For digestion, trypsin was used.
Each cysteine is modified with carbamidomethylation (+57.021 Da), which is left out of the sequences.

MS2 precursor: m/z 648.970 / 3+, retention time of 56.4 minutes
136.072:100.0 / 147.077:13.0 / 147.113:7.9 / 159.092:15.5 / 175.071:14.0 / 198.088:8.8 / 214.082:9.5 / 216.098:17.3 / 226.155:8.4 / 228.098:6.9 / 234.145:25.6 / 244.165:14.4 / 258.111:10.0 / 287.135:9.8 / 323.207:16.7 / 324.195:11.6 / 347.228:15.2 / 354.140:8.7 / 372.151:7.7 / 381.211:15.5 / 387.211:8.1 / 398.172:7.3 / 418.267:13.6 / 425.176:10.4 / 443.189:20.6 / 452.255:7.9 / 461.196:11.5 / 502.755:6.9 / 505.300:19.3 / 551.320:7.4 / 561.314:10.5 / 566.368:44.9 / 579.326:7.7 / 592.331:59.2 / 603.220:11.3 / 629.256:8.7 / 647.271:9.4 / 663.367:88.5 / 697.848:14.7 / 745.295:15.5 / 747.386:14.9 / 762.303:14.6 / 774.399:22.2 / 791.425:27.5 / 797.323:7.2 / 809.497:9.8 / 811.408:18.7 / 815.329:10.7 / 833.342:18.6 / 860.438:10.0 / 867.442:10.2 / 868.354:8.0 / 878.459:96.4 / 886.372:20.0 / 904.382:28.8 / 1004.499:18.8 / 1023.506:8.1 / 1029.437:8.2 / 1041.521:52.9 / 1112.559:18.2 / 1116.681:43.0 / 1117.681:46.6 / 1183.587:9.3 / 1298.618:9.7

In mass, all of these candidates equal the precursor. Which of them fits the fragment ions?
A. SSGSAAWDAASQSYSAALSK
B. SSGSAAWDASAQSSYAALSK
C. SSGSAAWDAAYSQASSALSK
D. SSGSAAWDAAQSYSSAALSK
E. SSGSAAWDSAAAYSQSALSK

Select C (SSGSAAWDAAYSQASSALSK).

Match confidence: high, 99%
Fragment annotation:
- 147.113: y1
- 234.145: y2
- 347.228: y3
- 418.267: y4
- 505.300: y5
- 592.331: y6
- 663.367: y7
- 791.425: y8
- 878.459: y9
- 1041.521: y10
- 1112.559: y11
- 1183.587: y12
- 1298.618: y13
- 175.071: b2
- 461.196: b6
- 647.271: b7
- 762.303: b8
- 833.342: b9
- 904.382: b10
- 774.399: y8-NH3
- 387.211: y8-H2O^2
- 860.438: y9-H2O
- 1023.506: y10-H2O
- 214.082: b3-H2O
- 372.151: b5-H2O
- 443.189: b6-H2O
- 815.329: b9-H2O
- 886.372: b10-H2O
- 147.077: a2
- 198.088: internal SQ-H2O
- 216.098: internal SQ
- 287.135: internal SQA
- 159.092: imm. W